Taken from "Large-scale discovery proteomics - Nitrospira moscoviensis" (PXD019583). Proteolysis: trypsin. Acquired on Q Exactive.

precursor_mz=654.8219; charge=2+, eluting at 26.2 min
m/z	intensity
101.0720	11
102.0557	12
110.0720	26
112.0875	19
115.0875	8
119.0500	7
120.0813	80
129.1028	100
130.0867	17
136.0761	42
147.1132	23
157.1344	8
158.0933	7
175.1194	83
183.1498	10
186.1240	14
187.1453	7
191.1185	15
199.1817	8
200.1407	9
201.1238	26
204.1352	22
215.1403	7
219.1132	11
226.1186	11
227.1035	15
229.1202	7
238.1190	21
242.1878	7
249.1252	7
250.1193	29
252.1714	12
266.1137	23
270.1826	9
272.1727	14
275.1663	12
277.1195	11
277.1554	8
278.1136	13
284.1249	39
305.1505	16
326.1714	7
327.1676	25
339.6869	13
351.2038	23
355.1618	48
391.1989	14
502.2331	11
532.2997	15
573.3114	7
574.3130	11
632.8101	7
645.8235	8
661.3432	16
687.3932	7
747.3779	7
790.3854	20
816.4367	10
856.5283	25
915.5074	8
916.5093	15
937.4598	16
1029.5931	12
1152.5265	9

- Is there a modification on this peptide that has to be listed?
  Yes, it is modified: cyclisation to pyroglutamate on the N-terminus.

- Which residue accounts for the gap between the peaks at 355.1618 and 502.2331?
  The residue mass of phenylalanine (F) is 147.0684, which matches the gap of 147.0713.

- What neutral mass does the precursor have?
  Multiplying (m/z − 1.00728) by 2 gives a neutral mass of 1307.629 Da.

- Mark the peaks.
  - y1, 175.12
- y5^2, 339.69
- b3, 284.12
- b4, 355.16
- b5, 502.23
- y1-NH3, 158.09
- y4-NH3, 532.30
- y5-NH3, 661.34
- y6-NH3, 790.39
- y7-NH3, 937.46
- b3-H2O, 266.11
- a4, 327.17
- internal TAAF, 391.20
- Q immonium, 101.07
- E immonium, 102.06
- R-NH3 immonium, 112.09
- F immonium, 120.08

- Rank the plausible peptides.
  - [Gln->pyro-Glu]-QTAAFEEFARR, probability 0.99

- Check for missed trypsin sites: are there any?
  The missed-cleavage count is 1, with no cut after R10.